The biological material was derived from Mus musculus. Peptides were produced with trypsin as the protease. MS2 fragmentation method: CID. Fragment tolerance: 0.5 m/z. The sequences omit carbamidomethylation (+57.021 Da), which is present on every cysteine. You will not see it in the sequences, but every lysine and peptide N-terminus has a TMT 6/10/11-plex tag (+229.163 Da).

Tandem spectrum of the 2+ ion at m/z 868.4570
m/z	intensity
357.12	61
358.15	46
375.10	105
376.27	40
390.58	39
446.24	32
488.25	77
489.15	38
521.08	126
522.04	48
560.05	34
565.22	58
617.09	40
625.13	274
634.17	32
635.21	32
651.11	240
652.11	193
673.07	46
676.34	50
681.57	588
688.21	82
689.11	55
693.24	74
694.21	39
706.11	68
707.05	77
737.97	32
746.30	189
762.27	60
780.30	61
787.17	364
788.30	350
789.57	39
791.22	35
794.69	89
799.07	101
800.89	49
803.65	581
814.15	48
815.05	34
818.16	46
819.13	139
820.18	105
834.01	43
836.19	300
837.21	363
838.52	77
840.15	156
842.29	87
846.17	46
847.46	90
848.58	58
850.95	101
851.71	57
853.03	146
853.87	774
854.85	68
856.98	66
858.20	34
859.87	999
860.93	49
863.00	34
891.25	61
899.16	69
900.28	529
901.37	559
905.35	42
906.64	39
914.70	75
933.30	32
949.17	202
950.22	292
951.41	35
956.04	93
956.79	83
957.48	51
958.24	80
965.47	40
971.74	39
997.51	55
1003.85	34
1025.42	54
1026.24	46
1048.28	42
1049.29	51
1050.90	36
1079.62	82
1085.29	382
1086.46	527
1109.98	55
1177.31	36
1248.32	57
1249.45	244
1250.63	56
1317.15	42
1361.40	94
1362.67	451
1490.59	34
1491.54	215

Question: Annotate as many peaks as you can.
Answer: {"y3": 375.10, "b3": 560.05, "y5-NH3": 634.17, "y5": 651.11, "b4": 688.21, "b5": 787.17, "y7-H2O": 818.16, "y7-NH3": 819.13, "y7": 836.19, "b6": 900.28, "y8": 949.17, "y9": 1048.28, "b8": 1085.29, "b10": 1361.40, "b11": 1490.59}

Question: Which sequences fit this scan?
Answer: SENQVLGQYIENL, near certain, 99%

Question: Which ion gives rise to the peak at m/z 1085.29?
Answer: Ion b8 is the peak at m/z 1085.29: the first 8 residues (SENQVLGQ), charge 1+.